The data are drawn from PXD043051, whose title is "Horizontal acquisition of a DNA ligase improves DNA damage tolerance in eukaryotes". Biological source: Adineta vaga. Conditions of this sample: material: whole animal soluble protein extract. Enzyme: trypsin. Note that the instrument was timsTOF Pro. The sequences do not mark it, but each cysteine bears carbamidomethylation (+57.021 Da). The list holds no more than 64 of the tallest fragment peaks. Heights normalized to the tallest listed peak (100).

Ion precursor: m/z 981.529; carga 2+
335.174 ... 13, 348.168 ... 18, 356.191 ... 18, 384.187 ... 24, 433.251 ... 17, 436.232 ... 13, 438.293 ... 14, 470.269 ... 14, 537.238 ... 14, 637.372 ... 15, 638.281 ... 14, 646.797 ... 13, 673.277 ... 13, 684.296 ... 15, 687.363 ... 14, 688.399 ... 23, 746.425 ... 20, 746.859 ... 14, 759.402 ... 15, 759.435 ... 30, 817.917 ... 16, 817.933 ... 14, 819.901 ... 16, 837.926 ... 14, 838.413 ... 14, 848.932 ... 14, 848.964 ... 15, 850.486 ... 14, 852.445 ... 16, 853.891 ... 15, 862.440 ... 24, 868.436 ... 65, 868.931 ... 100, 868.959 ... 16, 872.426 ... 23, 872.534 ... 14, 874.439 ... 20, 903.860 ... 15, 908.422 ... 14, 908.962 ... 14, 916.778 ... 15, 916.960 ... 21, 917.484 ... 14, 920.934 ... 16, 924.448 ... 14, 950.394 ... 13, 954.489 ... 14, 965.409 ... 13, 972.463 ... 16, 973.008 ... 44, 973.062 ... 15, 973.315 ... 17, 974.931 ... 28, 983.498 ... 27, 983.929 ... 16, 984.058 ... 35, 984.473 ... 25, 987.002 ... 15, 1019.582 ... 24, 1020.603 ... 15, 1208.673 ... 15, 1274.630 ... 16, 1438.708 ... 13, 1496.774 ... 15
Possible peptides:
  KLSHQYDAFLASDVVIR [99%]
Elemental formula: C89H140N24O26
Calculated monoisotopic mass: 1961.0371 Da
Backbone bonds with an ion: 7 of 16
Measured neutral mass: 1961.043 Da
Stretches of unproven order: L2-H4, Q5-D7, F9-L10, S12-V15, I16-R17
Explained peaks:
| m/z | ion |
|---|---|
| 688.40 | y6 |
| 759.44 | y7 |
| 1019.58 | y9 |
| 1496.77 | y13 |
| 917.48 | y16²⁺ |
| 872.43 | b7 |
| 837.93 | b15²⁺ |
| 908.96 | y16-NH3²⁺ |
| 973.01 | prec-NH3²⁺ |